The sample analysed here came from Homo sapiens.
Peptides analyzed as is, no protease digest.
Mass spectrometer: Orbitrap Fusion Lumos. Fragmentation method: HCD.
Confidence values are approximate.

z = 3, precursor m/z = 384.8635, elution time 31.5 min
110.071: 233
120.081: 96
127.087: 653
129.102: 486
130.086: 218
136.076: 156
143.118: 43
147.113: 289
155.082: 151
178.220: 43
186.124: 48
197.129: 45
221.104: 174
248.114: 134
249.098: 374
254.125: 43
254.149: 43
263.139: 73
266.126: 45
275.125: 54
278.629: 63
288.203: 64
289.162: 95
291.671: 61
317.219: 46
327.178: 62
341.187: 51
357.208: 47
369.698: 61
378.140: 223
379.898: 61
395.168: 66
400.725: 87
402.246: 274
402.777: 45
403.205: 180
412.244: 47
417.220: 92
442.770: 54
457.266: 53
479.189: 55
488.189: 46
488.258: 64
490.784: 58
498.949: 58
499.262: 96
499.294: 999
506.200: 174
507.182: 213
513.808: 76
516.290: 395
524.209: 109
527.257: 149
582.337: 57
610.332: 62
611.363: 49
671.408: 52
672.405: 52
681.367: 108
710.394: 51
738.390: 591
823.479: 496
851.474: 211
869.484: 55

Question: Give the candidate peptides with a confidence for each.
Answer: QHEELNNRI
Estimated confidence: 99%

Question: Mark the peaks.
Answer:
110.071 → immonium H
248.114 → b2-H2O
249.098 → b2-NH3
266.126 → b2
288.203 → y2
378.140 → b3-NH3
395.168 → b3
402.246 → y3
499.262 → y4-NH3
506.200 → b4-H2O
507.182 → b4-NH3
516.290 → y4
524.209 → b4

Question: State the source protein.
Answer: Early endosome antigen 1 (EEA1, Q15075), residues 826 to 834.

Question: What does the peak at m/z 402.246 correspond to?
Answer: m/z 402.246 is due to y3, that is, the last 3 residues (NRI), charge 1+.

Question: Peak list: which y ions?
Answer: y2, y3 and y4.